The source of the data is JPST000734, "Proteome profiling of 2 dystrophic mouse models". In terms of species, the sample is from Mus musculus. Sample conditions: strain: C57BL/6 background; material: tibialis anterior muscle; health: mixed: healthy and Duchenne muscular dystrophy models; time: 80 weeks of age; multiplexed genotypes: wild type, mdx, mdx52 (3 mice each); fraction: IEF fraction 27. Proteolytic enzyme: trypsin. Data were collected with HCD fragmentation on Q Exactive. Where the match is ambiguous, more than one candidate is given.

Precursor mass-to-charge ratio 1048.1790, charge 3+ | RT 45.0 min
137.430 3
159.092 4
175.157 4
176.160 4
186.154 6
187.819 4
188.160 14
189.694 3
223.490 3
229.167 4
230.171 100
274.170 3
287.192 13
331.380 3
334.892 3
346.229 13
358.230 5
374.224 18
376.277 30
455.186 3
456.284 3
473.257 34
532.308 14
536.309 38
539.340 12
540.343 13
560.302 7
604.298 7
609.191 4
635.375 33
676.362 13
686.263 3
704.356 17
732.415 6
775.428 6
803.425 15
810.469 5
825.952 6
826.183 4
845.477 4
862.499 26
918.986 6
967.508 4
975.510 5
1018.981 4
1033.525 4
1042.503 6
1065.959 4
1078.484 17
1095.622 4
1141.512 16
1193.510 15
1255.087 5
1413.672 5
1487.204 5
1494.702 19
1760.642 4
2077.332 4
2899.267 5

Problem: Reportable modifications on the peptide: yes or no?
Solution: Yes. Mods: a TMT 6/10/11-plex tag on the N-terminus, carbamidomethylation on C7, a TMT 6/10/11-plex tag on K14, carbamidomethylation on C20 and a TMT 6/10/11-plex tag on K21.

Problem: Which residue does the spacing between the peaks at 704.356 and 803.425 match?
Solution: Observed 99.069, residue mass 99.068, matched to valine (V).

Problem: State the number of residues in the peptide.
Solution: Length: 21 residues.

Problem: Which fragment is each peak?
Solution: 376.277 is y1 +K(tmt) | 536.309 is y2 +C(cam) | 635.375 is y3 +V | 862.499 is y5 +QV | 732.415 is y8^2+ +K(tmt)ED | 975.510 is y12^2+ | 287.192 is b1 +(tmt)-G | 374.224 is b2 +S | 560.302 is b3 +W | 704.356 is b5 +GS | 803.425 is b6 +V | 1078.484 is b8 +C(cam)D | 1193.510 is b9 +D | 1018.981 is b14^2+ | 845.477 is y5-17 | 1255.087 is y17-17^2+ | 346.229 is a2 | 532.308 is a3 | 676.362 is a5 | 775.428 is a6 | 1042.503 is precursor-17^3+ | 159.092 is W immonium | 230.171 is cleaved tag

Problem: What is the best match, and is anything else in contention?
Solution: (tmt)-GSWGSVC(cam)DDNWGEK(tmt)EDQVVC(cam)K(tmt)
Chance of being right: 0.99

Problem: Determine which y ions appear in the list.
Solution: y1, y2, y3, y5, y8 and y12.

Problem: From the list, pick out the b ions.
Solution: b1, b2, b3, b5, b6, b8, b9 and b14.